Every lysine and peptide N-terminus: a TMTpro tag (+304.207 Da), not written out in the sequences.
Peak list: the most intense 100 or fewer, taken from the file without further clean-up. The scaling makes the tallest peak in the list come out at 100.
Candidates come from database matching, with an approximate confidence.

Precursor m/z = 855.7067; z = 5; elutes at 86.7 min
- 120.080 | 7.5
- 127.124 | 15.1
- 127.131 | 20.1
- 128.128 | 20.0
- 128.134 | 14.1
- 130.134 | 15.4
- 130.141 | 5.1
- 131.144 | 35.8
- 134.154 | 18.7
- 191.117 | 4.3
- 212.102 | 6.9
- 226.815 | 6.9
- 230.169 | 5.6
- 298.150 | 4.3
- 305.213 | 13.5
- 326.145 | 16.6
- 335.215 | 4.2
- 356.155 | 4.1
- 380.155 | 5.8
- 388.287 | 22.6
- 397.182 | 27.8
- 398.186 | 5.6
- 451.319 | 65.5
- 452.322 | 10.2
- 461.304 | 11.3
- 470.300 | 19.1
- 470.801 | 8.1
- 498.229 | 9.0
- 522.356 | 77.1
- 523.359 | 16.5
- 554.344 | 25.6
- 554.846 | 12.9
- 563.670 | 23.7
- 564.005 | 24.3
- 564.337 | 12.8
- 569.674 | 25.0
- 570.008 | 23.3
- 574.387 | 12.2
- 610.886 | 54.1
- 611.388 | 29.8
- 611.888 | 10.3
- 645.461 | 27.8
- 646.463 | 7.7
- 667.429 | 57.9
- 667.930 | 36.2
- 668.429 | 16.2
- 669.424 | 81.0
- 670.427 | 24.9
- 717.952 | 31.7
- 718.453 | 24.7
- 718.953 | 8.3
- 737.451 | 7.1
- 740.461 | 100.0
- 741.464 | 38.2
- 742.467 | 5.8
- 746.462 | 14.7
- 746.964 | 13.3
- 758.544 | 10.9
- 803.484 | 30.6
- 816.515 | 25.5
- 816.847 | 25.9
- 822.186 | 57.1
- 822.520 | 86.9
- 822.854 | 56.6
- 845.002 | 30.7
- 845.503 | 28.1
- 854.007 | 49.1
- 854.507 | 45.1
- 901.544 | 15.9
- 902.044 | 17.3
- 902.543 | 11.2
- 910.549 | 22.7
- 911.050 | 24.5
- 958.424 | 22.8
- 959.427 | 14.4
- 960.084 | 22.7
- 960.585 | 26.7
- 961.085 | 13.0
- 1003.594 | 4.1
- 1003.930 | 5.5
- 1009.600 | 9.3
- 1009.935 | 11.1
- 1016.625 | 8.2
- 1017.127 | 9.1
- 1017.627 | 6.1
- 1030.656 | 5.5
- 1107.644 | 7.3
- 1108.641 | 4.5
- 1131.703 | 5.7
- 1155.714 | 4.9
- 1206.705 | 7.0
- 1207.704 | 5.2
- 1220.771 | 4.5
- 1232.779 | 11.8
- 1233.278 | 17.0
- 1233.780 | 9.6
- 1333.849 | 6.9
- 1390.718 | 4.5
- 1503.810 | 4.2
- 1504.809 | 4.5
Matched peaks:
y1 +K: 451.319
y2 +A: 522.356
y3 +F: 669.424
y3^2: 335.215
y4 +A: 740.461
b3^2 +KMA: 470.300
b5^2 +PA: 554.344
b6 +L: 1220.771
b6^2: 610.886
b7 +L: 1333.849
b7^2: 667.429
b8^2 +T: 717.952
b9^2 +G: 746.462
b10^2 +N: 803.484
b11^2 +T: 854.007
b12^2 +I: 910.549
b13^2 +V: 960.084
b14^2 +I: 1016.625
b15^2 +K: 1232.779
b15^3: 822.186
b9-H2O^2: 737.451
b11-H2O^2: 845.002
b12-H2O^2: 901.544
int PN: 212.102
int PNN: 326.145
int PNNA: 397.182
int VIK: 645.461
int IVIK: 758.544
imm F: 120.080
cleaved tag: 305.213
reporter: 127.124
reporter: 127.131
reporter: 128.128
reporter: 128.134
reporter: 130.134
reporter: 130.141
reporter: 131.144
reporter: 134.154
int PNNA+i: 398.186
y1+i: 452.322
b3^2+i: 470.801
y2+i: 523.359
b5^2+i: 554.846
b6^2+i: 611.388
b6^2+2i: 611.888
int VIK+i: 646.463
b7^2+i: 667.930
b7^2+2i: 668.429
y3+i: 670.427
b8^2+i: 718.453
b8^2+2i: 718.953
y4+i: 741.464
y4+2i: 742.467
b9^2+i: 746.964
b15^3+i: 822.520
b15^3+2i: 822.854
b11-H2O^2+i: 845.503
b11^2+i: 854.507
b12-H2O^2+i: 902.044
b12-H2O^2+2i: 902.543
b12^2+i: 911.050
b13^2+i: 960.585
b13^2+2i: 961.085
b14^2+i: 1017.127
b14^2+2i: 1017.627
b15^2+i: 1233.278
b15^2+2i: 1233.780
Proposed peptide: KMAPALLTGNTIVIKPSEFTPNNAIAFAK
Certainty: firm, 99%
Not ruled out: none close
Modifications: only the fixed ones
Error: -1.1 ppm
Matched intensity: 82%
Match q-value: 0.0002
Measured neutral mass: 4273.497 Da

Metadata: Digested with trypsin. Measured on Orbitrap Fusion Lumos.